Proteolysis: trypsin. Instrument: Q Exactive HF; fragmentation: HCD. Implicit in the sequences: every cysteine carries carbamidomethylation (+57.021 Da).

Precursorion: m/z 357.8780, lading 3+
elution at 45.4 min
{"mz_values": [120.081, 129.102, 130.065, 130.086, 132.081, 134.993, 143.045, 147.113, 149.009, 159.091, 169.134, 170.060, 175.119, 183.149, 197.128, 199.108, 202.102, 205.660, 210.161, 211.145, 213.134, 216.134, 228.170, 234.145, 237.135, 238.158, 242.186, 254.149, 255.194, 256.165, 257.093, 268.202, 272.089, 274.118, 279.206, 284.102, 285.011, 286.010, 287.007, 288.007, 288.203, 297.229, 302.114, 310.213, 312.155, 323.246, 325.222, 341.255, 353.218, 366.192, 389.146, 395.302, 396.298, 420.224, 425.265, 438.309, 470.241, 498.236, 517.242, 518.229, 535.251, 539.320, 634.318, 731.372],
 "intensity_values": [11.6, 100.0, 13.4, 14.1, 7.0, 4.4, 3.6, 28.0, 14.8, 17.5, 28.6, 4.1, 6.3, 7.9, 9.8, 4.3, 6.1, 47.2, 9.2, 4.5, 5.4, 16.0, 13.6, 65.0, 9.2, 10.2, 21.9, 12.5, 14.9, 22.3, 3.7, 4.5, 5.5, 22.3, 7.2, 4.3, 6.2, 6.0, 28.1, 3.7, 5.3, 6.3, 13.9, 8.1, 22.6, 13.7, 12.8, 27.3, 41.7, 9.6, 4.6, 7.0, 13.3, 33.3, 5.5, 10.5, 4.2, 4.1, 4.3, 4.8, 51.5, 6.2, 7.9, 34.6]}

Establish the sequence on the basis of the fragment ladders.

With m/z 357.8780 and charge 3+, the precursor has a neutral mass of 1070.612 Da.

Beginning at water plus a proton (19.018), read the y ions from the C-terminus:
y1 147.113: +128.095 = K
y2 234.145: +87.032 = S
y3 420.224: +186.079 = W
y4 535.251: +115.027 = D
y5 634.318: +99.067 = V
y6 731.372: +97.054 = P
Remaining mass between the last y ion and MH+: 340.25 = residues not identified by this step

In the b series, reading runs from the N-terminus and begins at a proton (1.007):
b2 242.186: +241.179 = perhaps K + L/I (order unknown)
b3 341.255: +99.069 = V
b4 438.309: +97.054 = P

Partial sequence: [241.179 Da]VPVDWSK.

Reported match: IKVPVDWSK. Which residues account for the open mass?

The gap of 241.179 is IK, calculated 241.179.
Total: 1070.612 Da calculated, 1070.612 Da from the precursor.

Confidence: 0.99
Matched peaks: 147.11 -> y1 | 234.15 -> y2 | 420.22 -> y3 | 535.25 -> y4 | 634.32 -> y5 | 731.37 -> y6 | 366.19 -> y6 2+ | 242.19 -> b2 | 341.26 -> b3 | 438.31 -> b4 | 129.10 -> y1-H2O | 130.09 -> y1-NH3 | 216.13 -> y2-H2O | 202.10 -> y3-NH3 2+ | 517.24 -> y4-H2O | 518.23 -> y4-NH3 | 323.25 -> b3-H2O | 211.15 -> b4-NH3 2+ | 312.16 -> internal PVD | 325.22 -> internal KVP | 389.15 -> internal DWS | 498.24 -> internal PVDW | 159.09 -> imm W